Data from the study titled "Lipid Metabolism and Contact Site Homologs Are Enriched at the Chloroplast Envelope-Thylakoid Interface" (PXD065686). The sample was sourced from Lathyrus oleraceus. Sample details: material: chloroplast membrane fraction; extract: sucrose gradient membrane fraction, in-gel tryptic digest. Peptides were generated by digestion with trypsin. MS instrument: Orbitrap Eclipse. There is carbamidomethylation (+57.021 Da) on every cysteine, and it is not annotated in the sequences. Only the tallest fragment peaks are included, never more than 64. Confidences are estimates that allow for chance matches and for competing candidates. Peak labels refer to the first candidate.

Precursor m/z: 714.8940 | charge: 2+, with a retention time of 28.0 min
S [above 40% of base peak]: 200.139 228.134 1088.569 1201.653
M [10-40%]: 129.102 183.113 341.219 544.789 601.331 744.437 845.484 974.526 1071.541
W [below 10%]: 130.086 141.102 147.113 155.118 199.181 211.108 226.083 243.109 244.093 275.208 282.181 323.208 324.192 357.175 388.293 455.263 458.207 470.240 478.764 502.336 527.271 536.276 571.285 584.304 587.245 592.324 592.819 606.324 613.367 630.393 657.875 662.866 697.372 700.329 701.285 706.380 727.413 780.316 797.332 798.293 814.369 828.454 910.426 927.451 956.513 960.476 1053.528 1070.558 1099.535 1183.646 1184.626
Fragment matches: a2 = 200.139 | y9 = 1088.569 | b2 = 228.134 | y10 = 1201.653 | y7 = 845.484 | b3 = 341.219 | y8 = 974.526 | y10^2 = 601.331 | y9-NH3 = 1071.541 | y6 = 744.437 | y1-H2O = 129.102 | y9^2 = 544.789 | y2 = 275.208 | y10-NH3 = 1184.626 | y4 = 502.336 | precursor-NH3^2 = 706.380 | y1 = 147.113 | y8-H2O = 956.513 | y9-H2O = 1070.558 | y10-NH3^2 = 592.819 | y5 = 630.393 | y11^2 = 657.875 | y1-NH3 = 130.086 | b3-H2O = 323.208 | y7-NH3 = 828.454 | y3 = 388.293 | b5 = 584.304 | b3-NH3 = 324.192 | int(NE) = 244.093 | b8 = 927.451 | y10-H2O = 1183.646 | b2-NH3 = 211.108 | b8-NH3 = 910.426 | y6-NH3 = 727.413 | y10-H2O^2 = 592.324 | y9-NH3^2 = 536.276 | int(LNE) = 357.175 | int(NE-H2O) = 226.083 | int(NQ) = 243.109 | b4 = 455.263 | y8-H2O^2 = 478.764 | y5-NH3 = 613.367
Candidates, best first:
1. NLLNETNQNLKK - very strong, 99%
Formula: C60H105N19O21
Species: Pisum sativum
Observed mass: 1427.773 Da
Residues the ladder does not order: none